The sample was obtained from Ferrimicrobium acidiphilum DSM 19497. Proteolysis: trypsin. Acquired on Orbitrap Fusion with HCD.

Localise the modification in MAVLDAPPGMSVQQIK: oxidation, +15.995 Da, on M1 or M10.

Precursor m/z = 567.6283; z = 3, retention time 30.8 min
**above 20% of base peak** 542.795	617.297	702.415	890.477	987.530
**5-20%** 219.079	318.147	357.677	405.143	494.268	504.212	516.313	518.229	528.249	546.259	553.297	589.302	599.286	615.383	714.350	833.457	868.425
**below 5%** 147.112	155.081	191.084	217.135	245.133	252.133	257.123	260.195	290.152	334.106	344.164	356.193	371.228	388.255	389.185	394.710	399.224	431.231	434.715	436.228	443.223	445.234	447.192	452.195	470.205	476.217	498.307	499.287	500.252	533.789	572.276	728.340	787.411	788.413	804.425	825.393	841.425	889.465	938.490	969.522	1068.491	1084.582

A fit to y_10++ at 542.795, b_6 at 617.297 and y_9 at 987.530 is obtained with M1 and not with M10. Localized to M1: M(+15.99)AVLDAPPGMSVQQIK.

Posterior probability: 0.99
Peak identities:
mz,ion
147.112,y_1
260.195,y_2
388.255,y_3
516.313,y_4
615.383,y_5
702.415,y_6
833.457,y_7
890.477,y_8
987.530,y_9
494.268,y_9++
1084.582,y_10
542.795,y_10++
219.079,b_2
318.147,b_3
431.231,b_4
546.259,b_5
617.297,b_6
714.350,b_7
868.425,b_9
371.228,y_3-NH3
498.307,y_4-H2O
499.287,y_4-NH3
969.522,y_9-H2O
533.789,y_10-H2O++
155.081,b_2-CH4SO
528.249,b_5-H2O
553.297,b_6-CH4SO
599.286,b_6-H2O
804.425,b_9-CH4SO
1068.491,b_11-H2O
191.084,a_2
290.152,a_3
589.302,a_6
252.133,int. PPG
257.123,int. QQ
356.193,int. VQQ
399.224,int. AVLD
443.223,int. SVQQ
470.205,int. PPGMS